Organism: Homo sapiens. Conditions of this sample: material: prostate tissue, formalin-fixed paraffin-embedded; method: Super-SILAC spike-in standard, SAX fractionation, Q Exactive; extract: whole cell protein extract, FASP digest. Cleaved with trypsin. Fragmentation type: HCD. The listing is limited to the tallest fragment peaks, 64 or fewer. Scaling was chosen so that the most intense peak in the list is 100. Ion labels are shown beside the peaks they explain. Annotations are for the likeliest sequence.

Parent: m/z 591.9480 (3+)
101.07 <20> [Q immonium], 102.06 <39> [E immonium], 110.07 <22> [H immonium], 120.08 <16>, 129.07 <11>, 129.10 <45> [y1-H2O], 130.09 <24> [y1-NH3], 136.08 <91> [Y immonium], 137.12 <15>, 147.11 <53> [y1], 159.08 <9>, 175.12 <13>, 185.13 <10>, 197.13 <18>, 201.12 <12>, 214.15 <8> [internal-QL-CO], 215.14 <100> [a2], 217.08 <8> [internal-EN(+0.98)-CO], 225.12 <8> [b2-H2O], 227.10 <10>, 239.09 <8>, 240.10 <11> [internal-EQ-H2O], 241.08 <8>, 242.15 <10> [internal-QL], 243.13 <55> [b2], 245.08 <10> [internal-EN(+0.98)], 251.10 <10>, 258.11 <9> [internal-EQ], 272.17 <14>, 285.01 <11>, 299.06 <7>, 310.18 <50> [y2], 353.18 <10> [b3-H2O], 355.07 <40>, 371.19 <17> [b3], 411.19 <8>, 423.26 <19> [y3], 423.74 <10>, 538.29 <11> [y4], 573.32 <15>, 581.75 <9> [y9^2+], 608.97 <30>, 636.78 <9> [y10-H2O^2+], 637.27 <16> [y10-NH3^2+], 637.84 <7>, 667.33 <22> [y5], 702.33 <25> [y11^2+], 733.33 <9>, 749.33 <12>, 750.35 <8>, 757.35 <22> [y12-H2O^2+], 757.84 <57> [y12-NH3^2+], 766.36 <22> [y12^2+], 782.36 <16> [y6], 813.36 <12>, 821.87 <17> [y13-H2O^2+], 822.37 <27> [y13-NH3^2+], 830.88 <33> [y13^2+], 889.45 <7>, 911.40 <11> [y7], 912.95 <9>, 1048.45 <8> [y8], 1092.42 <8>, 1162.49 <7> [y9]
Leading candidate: IEQLQNHEN(+0.98)EDIYK
Assignment confidence: 0.99
Alternative assignments: none in contention
Precursor mass error: +0.3 ppm; Explained intensity: 73%; Bond coverage: 12 of 13; Source protein: Importin subunit alpha-3 (KPNA4, O00629); Position in protein: 462-475; Organism: Homo sapiens; Measured neutral mass: 1772.822 Da; Residues whose order the peaks leave open: L4-Q5